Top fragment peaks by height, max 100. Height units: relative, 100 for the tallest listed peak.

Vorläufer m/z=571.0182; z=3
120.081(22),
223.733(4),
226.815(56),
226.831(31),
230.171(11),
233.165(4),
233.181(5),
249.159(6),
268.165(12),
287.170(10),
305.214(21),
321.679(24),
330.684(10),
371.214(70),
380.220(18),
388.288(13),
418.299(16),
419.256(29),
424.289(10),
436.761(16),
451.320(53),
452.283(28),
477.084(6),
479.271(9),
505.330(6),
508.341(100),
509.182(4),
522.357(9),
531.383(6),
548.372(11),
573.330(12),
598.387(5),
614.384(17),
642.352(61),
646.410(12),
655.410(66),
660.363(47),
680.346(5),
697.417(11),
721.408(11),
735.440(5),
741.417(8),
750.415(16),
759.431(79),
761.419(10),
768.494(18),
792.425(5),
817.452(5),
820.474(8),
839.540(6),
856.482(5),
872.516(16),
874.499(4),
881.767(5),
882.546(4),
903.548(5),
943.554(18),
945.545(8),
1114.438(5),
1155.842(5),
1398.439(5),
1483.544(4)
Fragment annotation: 508.34 (y2); 759.43 (b5); 655.41 (y3); 642.35 (b4-18); 451.32 (y1); 660.36 (b4); 419.26 (b1); 120.08 (Imm-F); 305.21 (cleaved tag); 768.49 (y4); 943.55 (b7); 872.52 (b6); 573.33 (b3); 741.42 (b5-18)
Candidate sequences:
- (tmtpro)-NPGSVLALFGK(tmtpro) (confident, 99%)
Mods: a TMTpro tag on the N-terminus and a TMTpro tag on K11 | Elemental formula: C67[13C]14H133N15[15N]4O20 | Intensity explained: 49% | Cleavages seen: 9 of 10 | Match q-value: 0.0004 | Protein: Uncharacterized protein (Bd3119, Q6MIN4) | Location: 330-340 | Taxon: Bdellovibrio bacteriovorus | Observed mass: 1710.033 Da | Order not fixed by the main ion series: P2-G3

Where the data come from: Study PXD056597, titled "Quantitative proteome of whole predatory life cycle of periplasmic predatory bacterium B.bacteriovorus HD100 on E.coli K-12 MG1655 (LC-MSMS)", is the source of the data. Sample source (organism): Bdellovibrio bacteriovorus HD100. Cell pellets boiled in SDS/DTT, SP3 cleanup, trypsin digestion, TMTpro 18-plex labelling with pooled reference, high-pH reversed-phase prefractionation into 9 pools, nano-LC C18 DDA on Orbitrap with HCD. Experimental condition: strain: HD100 and K-12 MG1655; material: cell pellet; genotype: wild type; medium: Ca/HEPES buffer. Digest: trypsin. The instrument used was Orbitrap Fusion Lumos.